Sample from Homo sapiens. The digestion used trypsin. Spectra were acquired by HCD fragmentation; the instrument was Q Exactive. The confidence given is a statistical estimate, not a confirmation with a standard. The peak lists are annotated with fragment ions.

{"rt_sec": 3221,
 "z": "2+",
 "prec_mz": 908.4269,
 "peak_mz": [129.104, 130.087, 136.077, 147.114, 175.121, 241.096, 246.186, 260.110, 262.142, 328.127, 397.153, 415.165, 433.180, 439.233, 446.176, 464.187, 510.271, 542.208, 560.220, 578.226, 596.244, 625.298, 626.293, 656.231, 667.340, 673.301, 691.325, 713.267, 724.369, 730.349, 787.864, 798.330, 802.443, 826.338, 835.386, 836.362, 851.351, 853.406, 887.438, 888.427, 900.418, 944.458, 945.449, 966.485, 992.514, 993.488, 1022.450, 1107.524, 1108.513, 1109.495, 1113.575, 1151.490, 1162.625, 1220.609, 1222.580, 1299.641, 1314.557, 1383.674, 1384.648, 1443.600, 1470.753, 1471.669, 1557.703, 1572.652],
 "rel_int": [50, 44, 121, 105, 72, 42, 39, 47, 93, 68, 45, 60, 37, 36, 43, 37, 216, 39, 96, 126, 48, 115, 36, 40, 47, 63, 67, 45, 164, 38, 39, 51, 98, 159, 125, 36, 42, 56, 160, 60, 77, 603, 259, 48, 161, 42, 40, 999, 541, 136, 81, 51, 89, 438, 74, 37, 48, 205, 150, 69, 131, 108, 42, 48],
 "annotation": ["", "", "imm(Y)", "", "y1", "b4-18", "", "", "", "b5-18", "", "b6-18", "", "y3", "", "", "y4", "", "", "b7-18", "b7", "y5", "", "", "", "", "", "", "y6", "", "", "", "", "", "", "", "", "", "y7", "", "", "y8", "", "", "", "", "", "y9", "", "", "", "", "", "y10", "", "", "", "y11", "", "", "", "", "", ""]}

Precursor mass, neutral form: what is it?
A neutral mass of 1814.839 Da follows from (m/z − 1.00728) × 2.

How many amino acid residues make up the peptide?
17 residues in total.

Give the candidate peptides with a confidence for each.
* GGSGSSYIYGYVDATYR: 0.99

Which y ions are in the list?
y1, y3, y4, y5, y6, y7, y8, y9, y10 and y11.

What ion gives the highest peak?
Identity of m/z 1107.524: y9 - the last 9 residues (YGYVDATYR), charge 1+.

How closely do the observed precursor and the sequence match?
Theoretical m/z 908.4128; mass error +15.5 ppm.